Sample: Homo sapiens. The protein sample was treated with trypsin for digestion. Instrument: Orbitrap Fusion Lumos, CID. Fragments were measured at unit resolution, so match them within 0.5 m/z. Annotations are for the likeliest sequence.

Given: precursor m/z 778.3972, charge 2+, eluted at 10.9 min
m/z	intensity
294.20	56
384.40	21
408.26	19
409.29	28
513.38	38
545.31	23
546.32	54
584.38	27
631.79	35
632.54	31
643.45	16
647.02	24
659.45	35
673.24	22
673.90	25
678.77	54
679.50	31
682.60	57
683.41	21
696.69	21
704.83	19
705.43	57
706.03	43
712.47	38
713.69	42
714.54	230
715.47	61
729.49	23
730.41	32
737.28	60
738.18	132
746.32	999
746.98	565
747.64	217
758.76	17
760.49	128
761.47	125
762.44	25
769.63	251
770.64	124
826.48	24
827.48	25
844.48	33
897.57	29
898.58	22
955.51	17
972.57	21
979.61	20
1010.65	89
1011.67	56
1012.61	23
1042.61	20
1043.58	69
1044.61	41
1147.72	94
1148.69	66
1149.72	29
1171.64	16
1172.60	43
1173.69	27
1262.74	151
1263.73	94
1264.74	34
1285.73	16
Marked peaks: 769.63 precursor-18^2+, 714.54 y(13)^2+, 1262.74 b(12), 1147.72 b(11), 1263.73 b(12) iso1, 1010.65 b(10), 1043.58 y(9), 1148.69 b(11) iso1, 1011.67 b(10) iso1, 294.20 y(2), 546.32 y(4), 1172.60 y(10), 1044.61 y(9) iso1, 513.38 b(5), 659.45 y(5), 844.48 y(7), 730.41 y(6), 897.57 b(9), 409.29 y(3), 584.38 b(6), 1173.69 y(10) iso1, 827.48 y(7)-17, 826.48 b(8), 898.58 b(9) iso1, 972.57 y(8), 384.40 b(4), 955.51 y(8)-17, 1285.73 y(11)
Ranked matches:
* KAALEAQNALHN[Deamidated]M[Oxidation]K [fairly high, 95%]
Chemical formula: C65H110N20O22S; Calculated mass: 1554.7824 Da; Precursor mass error: -1.7 ppm; Bonds covered: 11 of 13; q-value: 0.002; Protein match: CUGBP Elav-like family member 1 (CELF1, Q92879); Protein positions: 70-83; Taxon: Homo sapiens; Measured neutral mass: 1554.780 Da; Order not fixed by the main ion series: M13-K14